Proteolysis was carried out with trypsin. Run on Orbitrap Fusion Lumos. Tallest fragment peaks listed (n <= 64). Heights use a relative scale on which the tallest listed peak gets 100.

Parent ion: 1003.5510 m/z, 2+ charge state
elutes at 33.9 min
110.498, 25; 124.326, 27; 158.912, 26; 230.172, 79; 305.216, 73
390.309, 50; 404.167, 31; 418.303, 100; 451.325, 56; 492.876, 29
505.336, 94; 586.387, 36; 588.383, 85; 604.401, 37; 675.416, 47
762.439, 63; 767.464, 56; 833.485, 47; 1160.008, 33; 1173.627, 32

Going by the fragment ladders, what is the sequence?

Taking the precursor at m/z 1003.5510 with its charge of 2+, we get a neutral mass of 2005.087 Da.

y-ion series, C-terminus onward, starting at 19.018 (water plus a proton):
y1 451.325: +432.307 = K(+304.21)
y2 588.383: +137.058 = H
y3 675.416: +87.033 = S
y4 762.439: +87.023 = S
y5 833.485: +71.046 = A
From: last y ion; to: whole peptide (MH+); difference: 1172.61 = an open gap

Take a proton (1.007) as the start and read the b series from the N-terminus:
b1 418.303: +417.296 = L/I with the terminal +304.21
b2 505.336: +87.033 = S
b3 604.401: +99.065 = V
b4 767.464: +163.063 = Y
b 1173.627: +406.163 = an open gap

So far the sequence reads (tmtpro)-LSVY<gap 406.163>ASSHK(tmtpro), with masses in place of the unread parts. Mass does not tell L from I, so L stands for either.

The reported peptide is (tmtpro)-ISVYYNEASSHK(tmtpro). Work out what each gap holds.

YNE weighs 406.149, for the gap of 406.163.
Calculated mass 2005.077 Da; observed 2005.087 Da.

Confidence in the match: firm
Labelled peaks:
- y1+, 451.33
- y2+, 588.38
- y3+, 675.42
- y4+, 762.44
- y5+, 833.49
- b1+, 418.30
- b2+, 505.34
- b3+, 604.40
- b4+, 767.46
- b7+, 1173.63
- b3-H2O+, 586.39
- a1+, 390.31
- tag ion, 305.22